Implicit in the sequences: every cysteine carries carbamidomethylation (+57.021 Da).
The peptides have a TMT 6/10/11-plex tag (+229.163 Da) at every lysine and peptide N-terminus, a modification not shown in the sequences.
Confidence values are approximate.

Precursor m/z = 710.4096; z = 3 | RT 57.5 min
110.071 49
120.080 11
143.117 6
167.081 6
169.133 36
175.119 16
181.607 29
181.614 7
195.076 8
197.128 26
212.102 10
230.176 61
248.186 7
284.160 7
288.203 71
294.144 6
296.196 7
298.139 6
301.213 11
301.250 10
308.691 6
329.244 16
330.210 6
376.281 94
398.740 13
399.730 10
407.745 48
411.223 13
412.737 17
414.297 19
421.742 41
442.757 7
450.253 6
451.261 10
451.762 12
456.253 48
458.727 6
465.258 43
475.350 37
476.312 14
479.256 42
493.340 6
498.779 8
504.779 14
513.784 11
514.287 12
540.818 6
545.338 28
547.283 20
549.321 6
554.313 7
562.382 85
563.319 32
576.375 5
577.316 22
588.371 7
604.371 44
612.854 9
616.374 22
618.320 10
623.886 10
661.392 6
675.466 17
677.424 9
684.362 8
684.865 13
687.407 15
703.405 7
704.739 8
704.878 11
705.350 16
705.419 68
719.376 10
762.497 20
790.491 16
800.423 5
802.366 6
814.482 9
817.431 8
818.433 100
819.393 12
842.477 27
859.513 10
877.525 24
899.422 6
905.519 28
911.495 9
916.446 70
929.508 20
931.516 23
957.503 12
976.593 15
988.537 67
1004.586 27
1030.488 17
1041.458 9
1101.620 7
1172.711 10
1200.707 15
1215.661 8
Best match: VFQTHSPVVDS(+27.99)ISVK [tentative, 55%]; else VFQTHS(+27.99)PVVDSISVK [speculative, 5%]; else something unlisted [tentative, 40%]
The fragments leave the site open.
Observed mass: 2128.207 Da
Assigned peaks under the best match: [(376.281, "y1"), (475.350, "y2"), (562.382, "y3"), (675.466, "y4"), (790.491, "y5"), (905.519, "y6"), (1004.586, "y7"), (1200.707, "y9"), (329.244, "b1"), (476.312, "b2"), (604.371, "b3"), (705.419, "b4"), (842.477, "b5"), (421.742, "b5++"), (929.508, "b6"), (465.258, "b6++"), (513.784, "b7++"), (563.319, "b8++"), (612.854, "b9++"), (687.407, "b4-H2O"), (412.737, "b5-H2O++"), (911.495, "b6-H2O"), (456.253, "b6-H2O++"), (504.779, "b7-H2O++"), (554.313, "b8-H2O++"), (719.376, "b11-NH3++"), (301.250, "a1"), (576.375, "a3"), (677.424, "a4"), (814.482, "a5"), (704.739, "precursor-NH3+++"), (169.133, "int(PV-CO)"), (197.128, "int(PV)"), (284.160, "int(SPV)"), (296.196, "int(PVV)"), (411.223, "int(PVVD)"), (110.071, "immonium H"), (120.080, "immonium F"), (514.287, "b7++ M+1")]

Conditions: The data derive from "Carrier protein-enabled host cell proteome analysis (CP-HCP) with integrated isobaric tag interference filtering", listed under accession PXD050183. The sample derives from Escherichia coli. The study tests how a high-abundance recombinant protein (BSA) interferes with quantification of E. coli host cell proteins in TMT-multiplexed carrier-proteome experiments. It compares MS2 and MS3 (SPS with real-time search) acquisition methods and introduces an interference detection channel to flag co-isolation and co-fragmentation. Recorded for this sample: strain: DH5-alpha; material: cell lysate digest; medium: LB broth. Protease for the digest: trypsin. Acquisition details: instrument Orbitrap Fusion, fragmentation HCD.